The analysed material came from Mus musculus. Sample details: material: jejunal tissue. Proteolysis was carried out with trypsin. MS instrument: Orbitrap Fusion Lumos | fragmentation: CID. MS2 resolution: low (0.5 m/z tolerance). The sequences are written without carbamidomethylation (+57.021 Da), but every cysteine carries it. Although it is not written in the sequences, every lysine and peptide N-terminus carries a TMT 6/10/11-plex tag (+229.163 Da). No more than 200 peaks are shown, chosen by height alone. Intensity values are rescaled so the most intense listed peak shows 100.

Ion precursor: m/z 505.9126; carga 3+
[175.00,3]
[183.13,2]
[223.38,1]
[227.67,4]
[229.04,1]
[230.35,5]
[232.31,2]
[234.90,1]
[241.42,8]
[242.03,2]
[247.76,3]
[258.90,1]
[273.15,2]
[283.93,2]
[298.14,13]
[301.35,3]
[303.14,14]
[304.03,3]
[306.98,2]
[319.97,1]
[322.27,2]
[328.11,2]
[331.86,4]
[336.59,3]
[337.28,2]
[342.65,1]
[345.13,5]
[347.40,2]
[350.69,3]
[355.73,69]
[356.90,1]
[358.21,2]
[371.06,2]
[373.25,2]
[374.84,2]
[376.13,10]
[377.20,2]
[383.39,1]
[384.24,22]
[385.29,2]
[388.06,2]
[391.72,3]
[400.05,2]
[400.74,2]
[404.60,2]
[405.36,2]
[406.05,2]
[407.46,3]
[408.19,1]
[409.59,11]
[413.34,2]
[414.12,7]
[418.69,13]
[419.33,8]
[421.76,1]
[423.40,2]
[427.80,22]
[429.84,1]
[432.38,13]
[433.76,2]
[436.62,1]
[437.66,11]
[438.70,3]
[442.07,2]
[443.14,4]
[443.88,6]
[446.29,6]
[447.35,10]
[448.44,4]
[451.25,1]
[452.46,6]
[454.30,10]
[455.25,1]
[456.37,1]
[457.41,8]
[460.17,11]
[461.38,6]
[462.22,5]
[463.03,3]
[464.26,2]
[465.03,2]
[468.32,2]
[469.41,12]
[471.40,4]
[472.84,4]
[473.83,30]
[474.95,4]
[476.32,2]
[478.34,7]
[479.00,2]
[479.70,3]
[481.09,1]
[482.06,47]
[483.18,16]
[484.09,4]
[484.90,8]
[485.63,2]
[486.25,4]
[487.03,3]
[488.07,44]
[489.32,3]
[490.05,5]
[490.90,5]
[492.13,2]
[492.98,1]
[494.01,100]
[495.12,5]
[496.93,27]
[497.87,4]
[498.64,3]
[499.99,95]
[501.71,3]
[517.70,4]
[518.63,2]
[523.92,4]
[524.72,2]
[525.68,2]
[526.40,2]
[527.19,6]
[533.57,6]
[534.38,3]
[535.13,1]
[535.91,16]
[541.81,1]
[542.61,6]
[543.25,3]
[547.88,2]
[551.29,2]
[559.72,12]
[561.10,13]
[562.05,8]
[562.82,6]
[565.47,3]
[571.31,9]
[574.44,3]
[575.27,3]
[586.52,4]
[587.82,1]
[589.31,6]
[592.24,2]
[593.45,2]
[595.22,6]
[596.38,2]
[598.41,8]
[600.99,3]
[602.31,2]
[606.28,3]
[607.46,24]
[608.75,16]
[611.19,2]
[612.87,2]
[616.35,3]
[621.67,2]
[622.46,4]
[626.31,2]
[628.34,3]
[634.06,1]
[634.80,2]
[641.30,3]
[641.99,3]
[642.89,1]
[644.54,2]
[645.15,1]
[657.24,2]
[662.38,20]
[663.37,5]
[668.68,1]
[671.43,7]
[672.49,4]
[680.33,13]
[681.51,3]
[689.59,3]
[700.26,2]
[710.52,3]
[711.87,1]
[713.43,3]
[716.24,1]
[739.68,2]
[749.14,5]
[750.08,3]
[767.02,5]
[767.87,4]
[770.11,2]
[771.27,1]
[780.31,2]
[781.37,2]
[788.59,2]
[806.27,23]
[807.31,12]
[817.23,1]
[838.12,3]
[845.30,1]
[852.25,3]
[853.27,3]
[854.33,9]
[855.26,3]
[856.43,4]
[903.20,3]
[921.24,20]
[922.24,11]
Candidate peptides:
- DHLDGSTEEQR | very strong, 99%
Modifications: only the fixed ones; Error: -0.3 ppm; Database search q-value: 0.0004; Observed mass: 1514.716 Da; Peptide ends: one end was not made by the enzyme; Order not shown by the fragments: none
Ion assignments:
499.99,precursor-H2O³⁺
355.73,b4²⁺
482.06,b2
607.46,b9²⁺
806.27,y7
427.80,b6²⁺
384.24,b5²⁺
662.38,y5 or b10-H2O²⁺
921.24,y8
483.18,b2+i
303.14,y2
561.10,y4
298.14,b3²⁺
418.69,b6-H2O²⁺
432.38,y3
469.41,b7-H2O²⁺
807.31,y7+i
922.24,y8+i
454.30,a2
854.33,b6
595.22,b3
345.13,b1
855.26,b6+i
175.00,y1
596.38,b3+i